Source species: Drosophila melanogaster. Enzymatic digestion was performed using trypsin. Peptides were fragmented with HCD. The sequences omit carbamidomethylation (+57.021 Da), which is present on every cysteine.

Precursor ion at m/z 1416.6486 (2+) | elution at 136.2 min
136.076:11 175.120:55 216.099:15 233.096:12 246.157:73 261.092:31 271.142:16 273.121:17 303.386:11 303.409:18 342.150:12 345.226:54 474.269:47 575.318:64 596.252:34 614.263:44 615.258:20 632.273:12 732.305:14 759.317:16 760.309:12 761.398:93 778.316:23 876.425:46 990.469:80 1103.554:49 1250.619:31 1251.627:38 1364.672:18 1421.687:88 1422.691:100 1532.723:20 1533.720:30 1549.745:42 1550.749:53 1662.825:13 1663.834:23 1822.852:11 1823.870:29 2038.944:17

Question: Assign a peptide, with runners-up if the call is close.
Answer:
1. EMVGNTYSQCIQGNFLNDWTEVAR 0.99

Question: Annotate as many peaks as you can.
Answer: 175.120: y1, 246.157: y2, 345.226: y3, 474.269: y4, 575.318: y5, 761.398: y6, 876.425: y7, 990.469: y8, 1103.554: y9, 1250.619: y10, 1364.672: y11, 1421.687: y12, 1549.745: y13, 1662.825: y14, 1822.852: y15, 261.092: b2, 632.273: b6, 1532.723: y13-NH3, 342.150: b3-H2O, 614.263: b6-H2O, 778.316: b7-NH3, 233.096: a2, 216.099: int. NT, 271.142: int. VGN, 273.121: int. GNT, 136.076: immonium Y, 1251.627: y10 isotope, 1422.691: y12 isotope, 1533.720: y13-NH3 isotope, 1550.749: y13 isotope, 1663.834: y14 isotope

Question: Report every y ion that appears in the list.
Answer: y1, y2, y3, y4, y5, y6, y7, y8, y9, y10, y11, y12, y13, y14 and y15.